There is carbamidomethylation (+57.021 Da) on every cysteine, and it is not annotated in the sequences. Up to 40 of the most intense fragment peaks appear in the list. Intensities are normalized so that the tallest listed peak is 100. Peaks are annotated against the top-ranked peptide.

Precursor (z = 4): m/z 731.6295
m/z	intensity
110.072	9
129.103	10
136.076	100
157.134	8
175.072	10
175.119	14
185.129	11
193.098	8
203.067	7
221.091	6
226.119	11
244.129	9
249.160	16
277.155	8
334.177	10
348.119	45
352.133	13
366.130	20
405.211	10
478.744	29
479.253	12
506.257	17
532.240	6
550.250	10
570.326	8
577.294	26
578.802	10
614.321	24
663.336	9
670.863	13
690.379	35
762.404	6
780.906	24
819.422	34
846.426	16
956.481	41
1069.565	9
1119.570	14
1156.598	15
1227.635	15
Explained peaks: 136.076 [Y immonium], 348.119 [b3-H2O+], 956.481 [y8+], 690.379 [y6+], 819.422 [y7+], 478.744 [y8++], 577.294 [y5+], 780.906 [y14++], 614.321 [y11++], 366.130 [b3+], 506.257 [y4+], 249.160 [int(YL-CO)], 846.426 [y15++], 1156.598 [y10+], 1227.635 [y11+], 1119.570 [b10+], 175.119 [y1+], 670.863 [y12++], 352.133 [int(MGY)], 185.129 [int(LA)], 550.250 [b5+], 405.211 [y3+], 334.177 [int(GYI)], 175.072 [a2+], 578.802 [y10++], 110.072 [H immonium], 1069.565 [y9+], 663.336 [b6+], 244.129 [int(DK)], 277.155 [int(YL)], 157.134 [int(LA-CO)], 193.098 [int(GY-CO)], 203.067 [b2+], 762.404 [b7+], 532.240 [b5-H2O+], 221.091 [int(GY)]
Leading candidate: DSYLALVDKNIMGYIASLHELATTER, firm
Matched intensity: 94%; Stretches of unproven order: D1-S2, L4-A5, D8-N10, G13-Y14, T24-E25

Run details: The sample was prepared from Homo sapiens. The proteins underwent trypsin digestion. Precursor fragmentation: HCD.